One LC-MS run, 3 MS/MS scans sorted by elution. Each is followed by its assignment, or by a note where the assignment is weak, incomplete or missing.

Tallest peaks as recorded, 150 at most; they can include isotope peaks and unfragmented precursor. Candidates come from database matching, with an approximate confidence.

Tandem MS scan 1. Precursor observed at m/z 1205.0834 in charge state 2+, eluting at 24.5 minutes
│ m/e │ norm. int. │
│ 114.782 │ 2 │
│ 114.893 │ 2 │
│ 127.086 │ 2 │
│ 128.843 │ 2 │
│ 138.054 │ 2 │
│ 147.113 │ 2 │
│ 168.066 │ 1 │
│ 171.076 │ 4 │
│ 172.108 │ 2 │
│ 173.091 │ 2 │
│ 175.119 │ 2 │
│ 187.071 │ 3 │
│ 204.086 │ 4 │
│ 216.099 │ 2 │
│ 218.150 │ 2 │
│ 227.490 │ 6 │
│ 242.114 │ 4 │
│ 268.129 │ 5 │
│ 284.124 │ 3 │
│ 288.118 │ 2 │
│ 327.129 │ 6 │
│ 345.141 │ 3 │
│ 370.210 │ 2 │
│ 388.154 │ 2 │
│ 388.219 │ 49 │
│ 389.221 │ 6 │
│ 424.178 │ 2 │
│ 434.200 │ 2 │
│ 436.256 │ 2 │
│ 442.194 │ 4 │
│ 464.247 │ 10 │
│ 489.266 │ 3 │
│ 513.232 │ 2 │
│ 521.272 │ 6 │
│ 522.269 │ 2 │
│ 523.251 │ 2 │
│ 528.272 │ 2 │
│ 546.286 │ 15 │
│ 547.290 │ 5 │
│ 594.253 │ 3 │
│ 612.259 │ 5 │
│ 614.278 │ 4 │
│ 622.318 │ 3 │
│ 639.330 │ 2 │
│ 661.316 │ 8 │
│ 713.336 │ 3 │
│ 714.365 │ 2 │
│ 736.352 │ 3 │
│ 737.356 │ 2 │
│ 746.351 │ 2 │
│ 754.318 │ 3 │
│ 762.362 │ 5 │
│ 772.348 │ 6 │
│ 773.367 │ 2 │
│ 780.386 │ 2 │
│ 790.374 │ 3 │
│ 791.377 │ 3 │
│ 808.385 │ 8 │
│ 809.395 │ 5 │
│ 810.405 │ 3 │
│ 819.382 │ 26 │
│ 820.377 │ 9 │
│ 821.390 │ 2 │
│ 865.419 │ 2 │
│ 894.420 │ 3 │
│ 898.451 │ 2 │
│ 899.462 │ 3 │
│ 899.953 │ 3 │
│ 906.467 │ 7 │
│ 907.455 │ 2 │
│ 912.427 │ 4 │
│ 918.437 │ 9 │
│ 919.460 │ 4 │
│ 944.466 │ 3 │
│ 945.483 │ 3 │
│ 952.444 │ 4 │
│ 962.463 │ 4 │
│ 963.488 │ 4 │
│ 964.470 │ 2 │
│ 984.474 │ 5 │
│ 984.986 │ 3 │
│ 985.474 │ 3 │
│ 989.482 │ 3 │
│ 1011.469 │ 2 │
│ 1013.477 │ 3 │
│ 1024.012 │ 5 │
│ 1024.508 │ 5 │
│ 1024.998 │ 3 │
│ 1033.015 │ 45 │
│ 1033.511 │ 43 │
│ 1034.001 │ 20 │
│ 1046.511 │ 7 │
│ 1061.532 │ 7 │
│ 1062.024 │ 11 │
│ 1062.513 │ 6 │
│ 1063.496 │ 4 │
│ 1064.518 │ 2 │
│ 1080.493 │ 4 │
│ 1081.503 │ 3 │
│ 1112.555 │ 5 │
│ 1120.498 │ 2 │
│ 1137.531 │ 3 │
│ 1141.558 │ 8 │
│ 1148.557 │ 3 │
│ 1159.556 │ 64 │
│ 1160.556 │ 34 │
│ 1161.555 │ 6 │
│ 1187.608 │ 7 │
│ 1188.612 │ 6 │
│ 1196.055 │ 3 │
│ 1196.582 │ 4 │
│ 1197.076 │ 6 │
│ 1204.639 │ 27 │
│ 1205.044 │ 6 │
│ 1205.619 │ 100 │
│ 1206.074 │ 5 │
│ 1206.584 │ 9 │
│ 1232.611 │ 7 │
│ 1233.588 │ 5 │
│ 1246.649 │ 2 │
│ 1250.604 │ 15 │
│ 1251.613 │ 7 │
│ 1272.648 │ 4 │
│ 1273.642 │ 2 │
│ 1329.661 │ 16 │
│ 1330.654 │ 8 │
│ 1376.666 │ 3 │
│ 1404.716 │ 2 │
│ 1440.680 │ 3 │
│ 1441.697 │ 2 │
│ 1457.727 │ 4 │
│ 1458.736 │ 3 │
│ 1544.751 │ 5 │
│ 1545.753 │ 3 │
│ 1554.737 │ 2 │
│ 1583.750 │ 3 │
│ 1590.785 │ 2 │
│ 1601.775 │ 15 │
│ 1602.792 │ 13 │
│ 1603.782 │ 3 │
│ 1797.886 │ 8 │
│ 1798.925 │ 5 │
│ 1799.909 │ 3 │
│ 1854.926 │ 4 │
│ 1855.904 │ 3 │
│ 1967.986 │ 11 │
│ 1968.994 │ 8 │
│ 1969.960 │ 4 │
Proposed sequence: GETGPP(ox)GPVGSQGLP(ox)GAVGTDGTP(ox)GAK (75%)
Assigned peaks:
y1	147.113
internal P(ox)G	171.076
b2	187.071
internal SQ	216.099
y2	218.150
internal P(ox)GA	242.114
internal GPP(ox)	268.129
b3	288.118
b4-H2O	327.129
b4	345.141
y4-H2O	370.210
y4	388.219
y4 13C	389.221
b5-H2O	424.178
b5	442.194
internal PP(ox)GPV	464.247
y5	489.266
internal PP(ox)GPVG	521.272
y6-H2O	528.272
y6	546.286
y6 13C	547.290
b7-H2O	594.253
b7	612.259
y7	661.316
y8	762.362
a9	780.386
b9-H2O	790.374
b9-H2O 13C	791.377
b9	808.385
b9 13C	809.395
b9 13C2	810.405
y9	819.382
b10	865.419
y20++	899.462
y10	918.437
y21-NH3++	919.460
b11	952.444
y22++	984.474
y11	989.482
y23-H2O++	1024.012
y23-H2O++ 13C	1024.508
y23++	1033.015
y23++ 13C	1033.511
y12	1046.511
y24++	1061.532
b12	1080.493
b12 13C	1081.503
b13-NH3	1120.498
b13	1137.531
y13-H2O	1141.558
y13	1159.556
y13 13C	1160.556
y13 13C2	1161.555
p-H2O++	1196.055
p-NH3++	1196.582
p-NH3++ 13C	1197.076
b14-NH3	1233.588
b14	1250.604
b14 13C	1251.613
y14	1272.648
y14 13C	1273.642
y15	1329.661
y15 13C	1330.654
y16-NH3	1440.680
y16	1457.727
y16 13C	1458.736
y17	1544.751
y17 13C	1545.753
y18-H2O	1583.750
b18	1590.785
y18	1601.775
y18 13C	1602.792
y18 13C2	1603.782
y20	1797.886
y21	1854.926
y22	1967.986
y22 13C	1968.994

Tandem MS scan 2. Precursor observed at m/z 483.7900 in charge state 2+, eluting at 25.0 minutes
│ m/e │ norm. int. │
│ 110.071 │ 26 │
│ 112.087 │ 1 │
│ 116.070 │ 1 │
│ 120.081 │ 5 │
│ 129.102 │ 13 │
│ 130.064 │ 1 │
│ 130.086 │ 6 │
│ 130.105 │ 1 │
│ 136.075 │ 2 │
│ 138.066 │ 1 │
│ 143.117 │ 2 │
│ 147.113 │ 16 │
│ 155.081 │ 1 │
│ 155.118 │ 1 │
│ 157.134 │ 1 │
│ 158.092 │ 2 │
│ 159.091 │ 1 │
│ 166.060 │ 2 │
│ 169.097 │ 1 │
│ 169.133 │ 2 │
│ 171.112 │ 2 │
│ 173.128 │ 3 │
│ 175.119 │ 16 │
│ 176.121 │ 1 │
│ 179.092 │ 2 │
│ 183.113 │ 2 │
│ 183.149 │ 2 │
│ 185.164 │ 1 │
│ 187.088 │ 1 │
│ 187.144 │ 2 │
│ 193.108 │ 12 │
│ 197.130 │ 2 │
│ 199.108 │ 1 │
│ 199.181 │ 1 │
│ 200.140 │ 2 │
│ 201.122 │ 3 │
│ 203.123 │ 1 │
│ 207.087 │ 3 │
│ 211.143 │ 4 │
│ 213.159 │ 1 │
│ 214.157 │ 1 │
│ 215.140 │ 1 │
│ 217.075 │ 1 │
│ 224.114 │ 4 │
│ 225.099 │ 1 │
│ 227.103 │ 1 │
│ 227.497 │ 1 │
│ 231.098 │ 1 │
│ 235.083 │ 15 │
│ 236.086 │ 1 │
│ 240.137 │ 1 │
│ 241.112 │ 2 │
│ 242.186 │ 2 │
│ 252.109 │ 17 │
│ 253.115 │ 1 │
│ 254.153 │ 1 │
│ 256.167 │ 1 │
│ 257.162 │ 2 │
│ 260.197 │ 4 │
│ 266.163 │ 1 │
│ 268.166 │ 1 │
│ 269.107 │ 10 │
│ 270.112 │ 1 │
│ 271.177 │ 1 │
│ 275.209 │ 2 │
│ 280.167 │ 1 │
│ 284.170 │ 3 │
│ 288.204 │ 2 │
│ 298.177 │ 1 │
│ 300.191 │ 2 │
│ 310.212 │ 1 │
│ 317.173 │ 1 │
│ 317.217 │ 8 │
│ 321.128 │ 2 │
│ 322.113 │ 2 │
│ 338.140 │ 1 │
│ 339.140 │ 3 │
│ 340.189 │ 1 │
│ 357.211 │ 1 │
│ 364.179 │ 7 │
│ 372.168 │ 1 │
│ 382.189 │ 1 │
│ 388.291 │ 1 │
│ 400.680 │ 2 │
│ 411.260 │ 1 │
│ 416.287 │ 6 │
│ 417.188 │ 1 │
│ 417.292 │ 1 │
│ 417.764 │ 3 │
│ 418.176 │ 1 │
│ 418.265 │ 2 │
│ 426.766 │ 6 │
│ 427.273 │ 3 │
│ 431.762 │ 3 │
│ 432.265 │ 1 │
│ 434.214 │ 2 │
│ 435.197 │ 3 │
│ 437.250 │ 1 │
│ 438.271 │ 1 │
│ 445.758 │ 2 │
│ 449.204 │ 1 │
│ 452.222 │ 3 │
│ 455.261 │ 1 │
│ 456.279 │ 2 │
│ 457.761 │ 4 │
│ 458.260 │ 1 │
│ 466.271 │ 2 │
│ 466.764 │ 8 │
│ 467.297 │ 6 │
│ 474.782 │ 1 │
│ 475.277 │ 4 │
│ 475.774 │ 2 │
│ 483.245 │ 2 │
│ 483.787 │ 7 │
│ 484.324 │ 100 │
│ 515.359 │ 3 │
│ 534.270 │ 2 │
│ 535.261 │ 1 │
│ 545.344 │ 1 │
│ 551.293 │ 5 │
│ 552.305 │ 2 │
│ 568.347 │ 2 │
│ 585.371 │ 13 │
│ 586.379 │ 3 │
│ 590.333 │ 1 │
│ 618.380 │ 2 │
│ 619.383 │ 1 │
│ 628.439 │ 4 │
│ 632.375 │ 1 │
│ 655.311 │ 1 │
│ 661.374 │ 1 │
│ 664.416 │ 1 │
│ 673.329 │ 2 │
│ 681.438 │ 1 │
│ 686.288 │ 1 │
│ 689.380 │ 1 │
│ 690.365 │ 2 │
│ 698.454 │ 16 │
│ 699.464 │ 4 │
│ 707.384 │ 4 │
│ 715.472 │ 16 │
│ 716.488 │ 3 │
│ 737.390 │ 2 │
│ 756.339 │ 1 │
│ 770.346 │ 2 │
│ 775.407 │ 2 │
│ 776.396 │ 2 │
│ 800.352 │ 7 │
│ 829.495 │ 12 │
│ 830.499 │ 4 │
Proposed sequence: NHSLVVGLK (99%)
Peptide ends: one end was not made by the enzyme
Assigned peaks:
imm. H	110.071
y1-H2O	129.102
y1-NH3	130.086
y1-H2O 13C	130.105
internal GL-CO	143.117
y1	147.113
internal GL	171.112
internal SL-CO	173.128
internal SL-H2O	183.113
internal LV-CO	185.164
internal SL	201.122
internal HS-H2O	207.087
internal LV	213.159
a2	224.114
internal HS	225.099
b2-NH3	235.083
b2-NH3 13C	236.086
y2-H2O	242.186
b2	252.109
b2 13C	253.115
internal VVG	256.167
y2	260.197
y3-NH3	300.191
b6-NH3++	317.173
y3	317.217
b3-H2O	321.128
b3-NH3	322.113
b3	339.140
y4	416.287
y4 13C	417.292
y8-H2O++	417.764
y8-H2O++ 13C	418.265
y8++	426.766
b4-H2O	434.214
b4-NH3	435.197
internal HSLV	437.250
b4	452.222
p-H2O++	474.782
p-NH3++	475.277
p++	483.787
y5	515.359
b5-NH3	534.270
b5	551.293
y6	628.439
b7-H2O	689.380
b7	707.384
y7	715.472

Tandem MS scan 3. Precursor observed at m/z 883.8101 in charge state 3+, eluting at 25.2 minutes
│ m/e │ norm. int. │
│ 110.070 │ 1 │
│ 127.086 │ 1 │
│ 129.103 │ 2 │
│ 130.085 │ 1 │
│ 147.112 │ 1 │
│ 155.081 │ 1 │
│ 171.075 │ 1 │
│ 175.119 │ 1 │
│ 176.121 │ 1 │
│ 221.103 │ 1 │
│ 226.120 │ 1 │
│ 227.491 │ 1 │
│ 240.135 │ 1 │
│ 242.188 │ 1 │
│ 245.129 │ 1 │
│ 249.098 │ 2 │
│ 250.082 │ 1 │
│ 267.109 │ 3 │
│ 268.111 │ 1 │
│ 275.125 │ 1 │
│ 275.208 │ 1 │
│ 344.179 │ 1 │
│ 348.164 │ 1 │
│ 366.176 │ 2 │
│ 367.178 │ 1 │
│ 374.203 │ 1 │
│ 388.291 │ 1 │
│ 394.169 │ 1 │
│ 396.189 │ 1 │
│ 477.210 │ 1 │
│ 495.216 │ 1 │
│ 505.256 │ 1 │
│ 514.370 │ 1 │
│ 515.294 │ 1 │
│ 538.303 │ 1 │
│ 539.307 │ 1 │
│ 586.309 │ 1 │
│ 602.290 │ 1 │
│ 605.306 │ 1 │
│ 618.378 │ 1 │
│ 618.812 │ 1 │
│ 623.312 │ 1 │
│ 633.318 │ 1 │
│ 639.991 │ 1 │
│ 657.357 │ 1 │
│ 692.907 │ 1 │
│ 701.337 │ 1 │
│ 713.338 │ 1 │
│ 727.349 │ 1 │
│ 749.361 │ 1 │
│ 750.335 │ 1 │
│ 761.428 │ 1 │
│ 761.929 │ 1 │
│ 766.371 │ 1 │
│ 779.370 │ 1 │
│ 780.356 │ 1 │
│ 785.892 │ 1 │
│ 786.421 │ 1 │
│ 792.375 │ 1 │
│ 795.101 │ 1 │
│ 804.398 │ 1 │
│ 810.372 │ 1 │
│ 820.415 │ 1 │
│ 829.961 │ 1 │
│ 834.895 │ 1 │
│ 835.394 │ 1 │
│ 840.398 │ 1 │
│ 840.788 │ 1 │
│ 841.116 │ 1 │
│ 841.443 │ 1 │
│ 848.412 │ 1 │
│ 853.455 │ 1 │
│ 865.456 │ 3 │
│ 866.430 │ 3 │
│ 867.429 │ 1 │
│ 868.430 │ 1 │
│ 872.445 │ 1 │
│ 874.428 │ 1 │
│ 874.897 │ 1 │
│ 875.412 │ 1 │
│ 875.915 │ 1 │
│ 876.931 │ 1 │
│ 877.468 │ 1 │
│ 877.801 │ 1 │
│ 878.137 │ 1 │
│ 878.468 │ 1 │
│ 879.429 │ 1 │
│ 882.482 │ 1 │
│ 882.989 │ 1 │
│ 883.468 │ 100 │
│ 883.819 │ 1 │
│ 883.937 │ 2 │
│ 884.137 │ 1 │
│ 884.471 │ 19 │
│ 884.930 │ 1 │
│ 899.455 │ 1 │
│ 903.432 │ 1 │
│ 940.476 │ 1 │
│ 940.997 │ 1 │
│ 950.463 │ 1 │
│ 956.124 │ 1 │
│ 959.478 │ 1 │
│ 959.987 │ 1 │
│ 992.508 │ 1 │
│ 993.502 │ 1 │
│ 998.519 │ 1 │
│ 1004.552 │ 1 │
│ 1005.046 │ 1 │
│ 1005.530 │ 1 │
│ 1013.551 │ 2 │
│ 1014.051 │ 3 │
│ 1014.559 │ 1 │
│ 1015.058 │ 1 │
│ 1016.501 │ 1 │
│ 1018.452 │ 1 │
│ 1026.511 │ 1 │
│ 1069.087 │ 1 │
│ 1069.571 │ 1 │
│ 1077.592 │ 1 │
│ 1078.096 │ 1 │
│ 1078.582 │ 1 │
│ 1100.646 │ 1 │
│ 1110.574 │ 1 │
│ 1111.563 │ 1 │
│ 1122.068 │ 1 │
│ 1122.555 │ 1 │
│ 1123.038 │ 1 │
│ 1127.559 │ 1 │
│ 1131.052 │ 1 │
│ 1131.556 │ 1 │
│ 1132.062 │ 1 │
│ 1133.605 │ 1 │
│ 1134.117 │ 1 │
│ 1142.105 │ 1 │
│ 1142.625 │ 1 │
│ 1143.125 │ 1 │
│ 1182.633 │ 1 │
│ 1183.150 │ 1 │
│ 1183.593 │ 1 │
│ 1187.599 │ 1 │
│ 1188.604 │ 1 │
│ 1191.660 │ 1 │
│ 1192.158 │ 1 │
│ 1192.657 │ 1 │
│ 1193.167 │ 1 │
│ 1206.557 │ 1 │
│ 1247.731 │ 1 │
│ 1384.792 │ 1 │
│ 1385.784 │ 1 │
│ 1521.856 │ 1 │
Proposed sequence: EHVEKPGNVHHHFQQLLTELKK as its M+1 isotope (99%)
Assigned peaks:
imm. H	110.070
internal PG-CO	127.086
y1-H2O	129.103
y1-NH3	130.085
y1	147.112
internal PG	155.081
internal LK	242.188
b2-H2O	249.098
b2	267.109
b2 13C	268.111
internal HH	275.125
y2	275.208
internal LTE	344.179
b3-H2O	348.164
b3	366.176
b3 13C	367.178
y3	388.291
b4-H2O	477.210
b4	495.216
b5-H2O	605.306
y5	618.378
b5	623.312
y11++	692.907
b12++	701.337
y12++	761.428
y12++ 13C	761.929
b13-NH3++	766.371
y13++	829.961
p-H2O+++	877.468
p-H2O+++ 13C	877.801
p-H2O+++ 13C2	878.137
p-H2O+++ 13C3	878.468
p+++	883.468
b16-H2O++	950.463
b16++	959.478
b16++ 13C	959.987
y17-H2O++	1004.552
y17-NH3++	1005.046
y17++	1013.551
y17++ 13C	1014.051
y17++ 13C2	1014.559
y17++ 13C3	1015.058
y18-NH3++	1069.087
y18++	1077.592
y18++ 13C	1078.096
y9	1100.646
b19-H2O++	1122.068
b19-NH3++	1122.555
b10	1127.559
b19++	1131.052
b19++ 13C	1131.556
b19++ 13C2	1132.062
y19-NH3++	1133.605
y19-NH3++ 13C	1134.117
y19++	1142.105
y20-H2O++	1182.633
y20-NH3++	1183.150
b20++	1187.599
y20++	1191.660
y20++ 13C	1192.158
y20++ 13C2	1192.657
y20++ 13C3	1193.167
y10	1247.731
y11	1384.792
y11 13C	1385.784
y12	1521.856

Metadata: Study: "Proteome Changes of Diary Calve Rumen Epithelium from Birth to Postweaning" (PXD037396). Source species: Bos taurus. Experimental condition: strain: Holstein; material: rumen epithelium. Proteins were proteolysed with trypsin. Instrument = Q Exactive HF; fragmentation = HCD.